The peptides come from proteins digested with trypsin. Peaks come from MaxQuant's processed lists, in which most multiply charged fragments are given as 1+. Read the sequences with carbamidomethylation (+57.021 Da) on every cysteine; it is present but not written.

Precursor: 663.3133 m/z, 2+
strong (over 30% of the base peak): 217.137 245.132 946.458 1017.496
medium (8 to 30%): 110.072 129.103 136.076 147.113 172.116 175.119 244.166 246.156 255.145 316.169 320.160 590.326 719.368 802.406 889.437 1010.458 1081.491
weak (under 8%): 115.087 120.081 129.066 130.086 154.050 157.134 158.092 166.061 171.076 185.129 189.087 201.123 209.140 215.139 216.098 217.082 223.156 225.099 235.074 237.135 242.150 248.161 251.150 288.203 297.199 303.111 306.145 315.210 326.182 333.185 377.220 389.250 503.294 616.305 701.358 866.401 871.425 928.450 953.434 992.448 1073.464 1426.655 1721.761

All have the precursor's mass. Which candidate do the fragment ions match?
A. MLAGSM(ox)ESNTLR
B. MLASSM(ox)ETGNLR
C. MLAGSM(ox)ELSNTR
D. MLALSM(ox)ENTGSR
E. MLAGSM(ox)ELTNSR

MLAGSM(ox)ESNTLR, option A. The matched b and y ions number 12 for A, 6 for B, 9 for C, 5 for D and 9 for E.

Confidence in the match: 99%
Fragment assignments:
int(AG) 129.066
int(LA-CO) 157.134
y1-NH3 158.092
y1 175.119
int(LA) 185.129
int(ES-CO) 189.087
int(TL) 215.139
int(NT) 216.098
int(ES) 217.082
a2 217.137
int(SM(ox)) 235.074
int(LAG) 242.150
b2 245.132
y2 288.203
b3 316.169
y3 389.250
y4 503.294
y5 590.326
y6-H2O 701.358
y6 719.368
y7-CH4SO 802.406
y7 866.401
y8-CH4SO 889.437
y9-CH4SO 946.458
y8 953.434
y9-H2O 992.448
y9 1010.458
y10-CH4SO 1017.496
y10 1081.491